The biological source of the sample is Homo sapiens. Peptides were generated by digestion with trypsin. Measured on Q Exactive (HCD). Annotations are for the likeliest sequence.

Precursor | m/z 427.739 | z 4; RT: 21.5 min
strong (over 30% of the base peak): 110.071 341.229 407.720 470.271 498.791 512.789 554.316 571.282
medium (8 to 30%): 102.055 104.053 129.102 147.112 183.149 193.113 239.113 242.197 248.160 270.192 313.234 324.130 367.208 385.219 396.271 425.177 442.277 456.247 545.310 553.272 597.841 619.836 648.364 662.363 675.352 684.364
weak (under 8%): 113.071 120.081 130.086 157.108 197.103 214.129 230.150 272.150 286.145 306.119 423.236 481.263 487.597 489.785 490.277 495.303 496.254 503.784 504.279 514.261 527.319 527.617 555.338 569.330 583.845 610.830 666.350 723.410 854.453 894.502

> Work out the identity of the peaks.
102.055 immonium E; 104.053 immonium M; 110.071 immonium H; 129.102 y1-H2O+; 130.086 y1-NH3+; 147.112 y1+; 193.113 y3++; 214.129 int. GR; 230.150 y2-H2O+; 239.113 int. HT; 242.197 a2+; 248.160 y2+; 270.192 b2+; 272.150 b7+++; 286.145 y5++; 306.119 int. GEH-H2O; 313.234 a3+; 324.130 int. GEH; 341.229 b3+; 367.208 y3-H2O+; 385.219 y3+; 407.720 b7++; 423.236 precursor-H2O++++; 425.177 int. GEHT; 442.277 a4+; 456.247 b8++; 470.271 b4+; 487.597 b13+++; 496.254 y4-H2O+; 503.784 b9-H2O++; 504.279 b9-NH3++; 512.789 b9++; 514.261 y4+; 545.310 y10-H2O++; 553.272 y5-H2O+; 554.316 y10++; 569.330 b10++; 571.282 y5+; 597.841 b11++; 610.830 y11-H2O++; 619.836 y11++; 662.363 b12++; 666.350 y6-H2O+; 675.352 y12-H2O++; 684.364 y6+; 894.502 y8+

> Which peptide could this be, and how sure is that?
{"RIAEMGRPILGEHTK": 0.99}